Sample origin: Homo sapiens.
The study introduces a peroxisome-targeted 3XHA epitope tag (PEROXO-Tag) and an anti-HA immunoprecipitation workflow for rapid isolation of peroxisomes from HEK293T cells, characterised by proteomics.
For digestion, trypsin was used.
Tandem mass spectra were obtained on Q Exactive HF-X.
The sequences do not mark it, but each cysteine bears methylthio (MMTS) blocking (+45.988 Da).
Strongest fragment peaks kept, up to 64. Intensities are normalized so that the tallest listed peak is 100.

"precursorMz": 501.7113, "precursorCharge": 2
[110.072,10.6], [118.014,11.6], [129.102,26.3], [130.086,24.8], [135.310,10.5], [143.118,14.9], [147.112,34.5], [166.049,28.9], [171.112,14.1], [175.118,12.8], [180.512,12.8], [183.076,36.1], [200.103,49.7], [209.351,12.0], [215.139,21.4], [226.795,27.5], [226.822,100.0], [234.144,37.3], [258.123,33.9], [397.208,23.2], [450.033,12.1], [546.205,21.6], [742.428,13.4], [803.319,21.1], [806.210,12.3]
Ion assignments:
mz,ion
147.112,y1 +K
234.144,y2 +S
397.208,y3 +Y
546.205,y4 +C
803.319,y6 +AW
200.103,b2 +AQ
129.102,y1-H2O
130.086,y1-NH3
183.076,b2-NH3
ID: AQAWCYSK
Probability correct: 0.99
Modifications: only the fixed ones | Elemental formula: C44H63N11O12S2 | Theoretical neutral mass: 1001.4099 Da | Matched intensity: 44% | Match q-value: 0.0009 | From protein: Ras-related protein Rab-7a (RAB7A, P51149) | Location: 139-146 | Protein's organism: Homo sapiens | Observed mass: 1001.408 Da | Residues whose order the peaks leave open: A1-Q2, A3-W4